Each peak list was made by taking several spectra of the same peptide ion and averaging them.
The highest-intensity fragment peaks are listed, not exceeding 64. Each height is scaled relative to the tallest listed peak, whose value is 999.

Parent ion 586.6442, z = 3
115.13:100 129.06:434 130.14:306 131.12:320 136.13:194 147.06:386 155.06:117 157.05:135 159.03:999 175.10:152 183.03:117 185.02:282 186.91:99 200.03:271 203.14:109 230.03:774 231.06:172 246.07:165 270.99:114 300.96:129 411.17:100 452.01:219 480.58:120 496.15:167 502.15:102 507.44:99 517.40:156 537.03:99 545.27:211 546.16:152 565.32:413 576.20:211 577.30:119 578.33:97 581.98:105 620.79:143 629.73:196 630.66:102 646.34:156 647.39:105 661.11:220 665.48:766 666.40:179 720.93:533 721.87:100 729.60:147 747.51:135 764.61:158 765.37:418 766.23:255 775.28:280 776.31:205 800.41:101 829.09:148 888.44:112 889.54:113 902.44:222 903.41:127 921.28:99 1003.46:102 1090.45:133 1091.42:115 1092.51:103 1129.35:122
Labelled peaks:
147.06 → y1+ +K
246.07 → y2+ +V
496.15 → y4+ +SY
765.37 → y7+ +GLV
902.44 → y8+ +H
537.03 → y10++ +GI
565.32 → y11++ +G
629.73 → y12++ +E
665.48 → y13++ +A
729.60 → y14++ +Q
800.41 → y16++ +AA
829.09 → y17++ +G
159.03 → b2+ +TG
230.03 → b3+ +A
129.06 → y1-H2O+
411.17 → b5-H2O+
131.12 → a2+
136.13 → imm Y
766.23 → y7+ isotope
903.41 → y8+ isotope
ID: TGAAQAEGGIHGLVSYVK
How sure: 0.99
Mods: none
Elemental formula: C77H124N22O25
Cleavages seen: 13 of 17
Order not fixed by the main ion series: G9-I10, G12-V14, S15-Y16

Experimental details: In terms of species, the sample is from Zea mays. Acquired with HCD fragmentation. MS2 resolution: low (0.5 m/z tolerance).